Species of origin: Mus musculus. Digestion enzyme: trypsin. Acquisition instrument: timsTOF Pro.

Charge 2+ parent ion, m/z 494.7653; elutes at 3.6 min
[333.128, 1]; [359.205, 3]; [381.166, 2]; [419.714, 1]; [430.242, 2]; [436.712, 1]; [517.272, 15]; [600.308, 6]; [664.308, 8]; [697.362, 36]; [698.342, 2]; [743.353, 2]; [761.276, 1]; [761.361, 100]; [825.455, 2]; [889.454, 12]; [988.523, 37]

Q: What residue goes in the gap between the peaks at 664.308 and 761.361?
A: Spacing 97.053 -> proline (P), residue mass 97.053.

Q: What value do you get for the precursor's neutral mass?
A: The expression (m/z − 1.00728) × 2 evaluates to 987.516 Da.

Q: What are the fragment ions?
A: 359.21 -> y3+, 430.24 -> y4+, 517.27 -> y5+, 664.31 -> y6+, 761.36 -> y7+, 889.45 -> y8+, 600.31 -> y6-CH4SO+, 697.36 -> y7-CH4SO+, 743.35 -> y7-H2O+, 825.46 -> y8-CH4SO+, 436.71 -> y8-NH3++, 988.52 -> precursor+

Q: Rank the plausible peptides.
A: VKPM(+15.99)SAPSR
Posterior probability: 0.99

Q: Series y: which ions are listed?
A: y3, y4, y5, y6, y7 and y8.

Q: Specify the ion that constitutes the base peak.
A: m/z: 761.361 | Ion: y7+ | Description: the last 7 residues (PMSAPSR), charge 1+

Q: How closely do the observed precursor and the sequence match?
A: Theoretical m/z 494.7659; mass error -1.1 ppm.

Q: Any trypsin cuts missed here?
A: No missed sites.